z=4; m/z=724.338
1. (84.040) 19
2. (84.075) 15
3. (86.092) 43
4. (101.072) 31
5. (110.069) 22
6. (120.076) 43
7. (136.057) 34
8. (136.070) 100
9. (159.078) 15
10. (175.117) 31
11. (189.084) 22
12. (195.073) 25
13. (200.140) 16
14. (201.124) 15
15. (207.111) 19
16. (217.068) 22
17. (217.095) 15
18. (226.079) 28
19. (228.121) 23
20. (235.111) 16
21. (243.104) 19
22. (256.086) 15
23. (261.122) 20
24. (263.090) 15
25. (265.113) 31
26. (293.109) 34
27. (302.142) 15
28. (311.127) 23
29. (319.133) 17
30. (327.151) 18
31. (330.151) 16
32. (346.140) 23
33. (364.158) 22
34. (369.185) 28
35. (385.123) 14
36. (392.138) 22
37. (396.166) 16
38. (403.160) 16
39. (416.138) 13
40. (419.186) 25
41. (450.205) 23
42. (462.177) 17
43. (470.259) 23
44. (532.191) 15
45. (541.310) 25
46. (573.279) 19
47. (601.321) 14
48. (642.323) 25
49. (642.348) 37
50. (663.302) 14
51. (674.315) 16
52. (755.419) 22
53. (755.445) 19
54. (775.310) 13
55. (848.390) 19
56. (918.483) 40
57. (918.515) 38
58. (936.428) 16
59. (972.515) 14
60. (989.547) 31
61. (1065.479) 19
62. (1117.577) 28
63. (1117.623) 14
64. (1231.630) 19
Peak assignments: 175.117: y1 +R, 642.323: y6, 755.419: y7 +L, 918.483: y8 +Y, 1117.577: y10 +QA, 1231.630: y11 +N, 101.072: immonium Q, 110.069: immonium H
Proposed peptides:
1. AAYEAFQSGM(ox)SEFDINQAYLTATGHR - tentative, 60%
Observed mass: 2893.323 Da

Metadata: Sample origin: Klebsiella pneumoniae. Sample conditions: extract: phosphopeptide enrichment. Digestion protease: trypsin. MS/MS acquired on TripleTOF 5600.